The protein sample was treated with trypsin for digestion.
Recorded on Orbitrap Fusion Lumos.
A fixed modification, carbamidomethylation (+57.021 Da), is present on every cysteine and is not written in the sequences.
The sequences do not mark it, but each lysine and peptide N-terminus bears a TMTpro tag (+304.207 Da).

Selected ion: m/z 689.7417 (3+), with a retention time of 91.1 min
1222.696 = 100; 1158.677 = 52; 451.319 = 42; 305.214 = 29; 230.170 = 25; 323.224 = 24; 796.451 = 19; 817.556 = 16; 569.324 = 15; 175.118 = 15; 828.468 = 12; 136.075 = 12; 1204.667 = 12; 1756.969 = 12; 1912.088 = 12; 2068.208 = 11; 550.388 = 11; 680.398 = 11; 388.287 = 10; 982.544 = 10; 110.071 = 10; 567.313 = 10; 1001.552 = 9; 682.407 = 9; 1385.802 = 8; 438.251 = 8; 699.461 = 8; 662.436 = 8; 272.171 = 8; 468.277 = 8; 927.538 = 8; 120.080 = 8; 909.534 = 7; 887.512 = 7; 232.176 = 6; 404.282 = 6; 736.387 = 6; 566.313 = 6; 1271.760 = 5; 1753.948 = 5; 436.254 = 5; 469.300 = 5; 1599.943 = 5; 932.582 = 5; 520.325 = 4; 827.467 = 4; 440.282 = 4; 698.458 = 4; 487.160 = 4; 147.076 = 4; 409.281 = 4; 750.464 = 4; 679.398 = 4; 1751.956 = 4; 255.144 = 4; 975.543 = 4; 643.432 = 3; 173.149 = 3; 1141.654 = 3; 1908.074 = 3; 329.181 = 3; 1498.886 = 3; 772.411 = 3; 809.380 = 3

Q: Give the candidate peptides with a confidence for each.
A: YTINIPEDLKPR 99%

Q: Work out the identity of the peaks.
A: 1158.677 (y7), 305.214 (cleaved tag), 796.451 (b4), 817.556 (y4), 569.324 (b2), 175.118 (y1), 136.075 (immonium Y), 682.407 (b3), 1385.802 (y9), 272.171 (y2), 468.277 (b1), 909.534 (b5), 887.512 (PEDLK internal), 1271.760 (y8), 1599.943 (y11), 932.582 (y5), 440.282 (a1), 409.281 (y4^2), 255.144 (y2-NH3), 1141.654 (y7-NH3), 329.181 (TIN internal), 1498.886 (y10)

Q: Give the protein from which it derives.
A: Cytoplasmic aconitate hydratase (Aco1, P28271), residues 835 to 846.

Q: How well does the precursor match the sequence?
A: The calculated m/z equals 689.7413; accordingly, the error equals +0.6 ppm.

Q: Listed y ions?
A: y1, y2, y4, y5, y7, y8, y9, y10 and y11.

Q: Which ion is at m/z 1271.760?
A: Peak at m/z 1271.760, assigned y8: the last 8 residues (IPEDLKPR), charge 1+.